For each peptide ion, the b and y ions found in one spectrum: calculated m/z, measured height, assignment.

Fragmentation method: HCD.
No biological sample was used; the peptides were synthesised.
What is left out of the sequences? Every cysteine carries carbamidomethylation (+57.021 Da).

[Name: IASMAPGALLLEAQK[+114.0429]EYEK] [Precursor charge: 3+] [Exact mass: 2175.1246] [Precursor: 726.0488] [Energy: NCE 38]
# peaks
#1 m/z: 147.113; Int: 330 "y1"
#2 m/z: 185.128; Int: 999 "b2"
#3 m/z: 272.160; Int: 460 "b3"
#4 m/z: 276.155; Int: 130 "y2"
#5 m/z: 439.219; Int: 270 "y3"
#6 m/z: 474.238; Int: 70 "b5"
#7 m/z: 568.261; Int: 360 "y4"
#8 m/z: 571.291; Int: 170 "b6"
#9 m/z: 628.312; Int: 140 "b7"
#10 m/z: 699.349; Int: 170 "b8"
#11 m/z: 810.399; Int: 440 "y5"
#12 m/z: 812.433; Int: 70 "b9"
#13 m/z: 851.954; Int: 120 "y14²⁺"
#14 m/z: 938.458; Int: 210 "y6"
#15 m/z: 1009.495; Int: 639 "y7"
#16 m/z: 1138.537; Int: 659 "y8"
#17 m/z: 1251.622; Int: 629 "y9"
#18 m/z: 1364.706; Int: 380 "y10"
#19 m/z: 1477.790; Int: 90 "y11"
#20 m/z: 1702.901; Int: 70 "y14"

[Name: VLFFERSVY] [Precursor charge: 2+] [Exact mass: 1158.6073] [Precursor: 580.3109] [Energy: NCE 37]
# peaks
#1 m/z: 182.081; Int: 100 "y1"
#2 m/z: 213.160; Int: 250 "b2"
#3 m/z: 360.228; Int: 20 "b3"
#4 m/z: 524.283; Int: 110 "y4"
#5 m/z: 653.325; Int: 190 "y5"
#6 m/z: 792.440; Int: 20 "b6"
#7 m/z: 800.394; Int: 500 "y6"
#8 m/z: 879.472; Int: 50 "b7"
#9 m/z: 947.462; Int: 999 "y7"
#10 m/z: 978.541; Int: 10 "b8"
#11 m/z: 1060.546; Int: 150 "y8"

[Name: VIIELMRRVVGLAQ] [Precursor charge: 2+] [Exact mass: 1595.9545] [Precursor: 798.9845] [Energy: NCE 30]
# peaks
#1 m/z: 147.076; Int: 839 "y1"
#2 m/z: 213.160; Int: 430 "b2"
#3 m/z: 218.114; Int: 749 "y2"
#4 m/z: 326.244; Int: 130 "b3"
#5 m/z: 388.219; Int: 180 "y4"
#6 m/z: 455.286; Int: 170 "b4"
#7 m/z: 506.310; Int: 170 "b8²⁺"
#8 m/z: 568.370; Int: 100 "b5"
#9 m/z: 571.845; Int: 709 "y10²⁺"
#10 m/z: 633.889; Int: 160 "b11²⁺"
#11 m/z: 690.431; Int: 360 "b12²⁺"
#12 m/z: 692.908; Int: 160 "y12²⁺"
#13 m/z: 725.950; Int: 999 "b13²⁺"
#14 m/z: 742.457; Int: 140 "y7"
#15 m/z: 855.512; Int: 150 "b7"